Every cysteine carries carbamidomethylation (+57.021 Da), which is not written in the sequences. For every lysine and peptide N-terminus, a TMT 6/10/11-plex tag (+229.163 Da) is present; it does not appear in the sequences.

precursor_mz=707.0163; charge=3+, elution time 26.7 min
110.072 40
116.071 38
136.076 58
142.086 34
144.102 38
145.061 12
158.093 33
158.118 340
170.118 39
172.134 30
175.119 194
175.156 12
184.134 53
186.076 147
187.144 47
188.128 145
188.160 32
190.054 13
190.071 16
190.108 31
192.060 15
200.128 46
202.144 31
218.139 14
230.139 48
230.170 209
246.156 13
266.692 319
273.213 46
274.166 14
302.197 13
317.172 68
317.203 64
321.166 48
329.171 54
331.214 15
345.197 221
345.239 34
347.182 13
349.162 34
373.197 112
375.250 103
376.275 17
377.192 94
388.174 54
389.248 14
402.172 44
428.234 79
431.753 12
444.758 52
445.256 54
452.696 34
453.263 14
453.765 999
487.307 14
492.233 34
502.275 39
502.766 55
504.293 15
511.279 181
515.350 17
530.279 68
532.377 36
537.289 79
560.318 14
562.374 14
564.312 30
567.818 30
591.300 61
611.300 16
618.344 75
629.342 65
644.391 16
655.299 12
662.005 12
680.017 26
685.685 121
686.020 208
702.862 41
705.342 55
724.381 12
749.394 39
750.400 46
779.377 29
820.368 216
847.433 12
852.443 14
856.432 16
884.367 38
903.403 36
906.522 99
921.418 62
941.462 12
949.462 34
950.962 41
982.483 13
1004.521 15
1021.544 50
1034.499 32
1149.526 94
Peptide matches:
1. DM(+15.99)YNDTLN(+0.98)GSTEKR: 0.99
Modified residues: oxidation on M2 and deamidation on N8 | Calculated monoisotopic mass: 2118.0305 Da | Intensity explained: 59% | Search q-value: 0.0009 | Source protein: KH domain-containing RNA-binding protein QKI (Qki, Q9QYS9) | Protein's organism: Mus musculus | Neutral mass: 2118.027 Da
Fragment annotation: {"y1": 175.119, "y2": 532.377, "y2²⁺": 266.692, "y3²⁺": 331.214, "y6": 906.522, "y6²⁺": 453.765, "y7": 1021.544, "y7²⁺": 511.279, "y8²⁺": 567.818, "y9²⁺": 618.344, "b1": 345.197, "b2": 492.233, "b3": 655.299, "b5": 884.367, "y1-NH3": 158.093, "y2-NH3": 515.350, "y3-NH3": 644.391, "y6-H2O²⁺": 444.758, "y6-NH3²⁺": 445.256, "y7-NH3": 1004.521, "y7-H2O²⁺": 502.275, "y7-NH3²⁺": 502.766, "b2-CH4SO": 428.234, "b3-CH4SO": 591.300, "b4-CH4SO": 705.342, "b5-CH4SO": 820.368, "b6-CH4SO": 921.418, "b7-CH4SO": 1034.499, "b8-CH4SO": 1149.526, "a1": 317.203, "p-CH4SO³⁺": 685.685, "internal GS": 145.061, "internal EK": 487.307, "immonium Y": 136.076, "tag ion": 230.170, "p-CH4SO³⁺ isotope": 686.020}

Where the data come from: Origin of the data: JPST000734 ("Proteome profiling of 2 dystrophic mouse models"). The sample was prepared from Mus musculus. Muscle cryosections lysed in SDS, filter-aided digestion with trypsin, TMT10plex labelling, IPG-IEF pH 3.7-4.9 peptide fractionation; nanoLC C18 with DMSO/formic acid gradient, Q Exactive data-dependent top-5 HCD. Sample details: strain: C57BL/6 background; material: tibialis anterior muscle; health: mixed: healthy and Duchenne muscular dystrophy models; multiplexed genotypes: wild type, mdx, mdx52 (3 mice each); fraction: IEF fraction 17. Digestion enzyme: trypsin. Spectra were acquired by HCD fragmentation; the instrument was Q Exactive.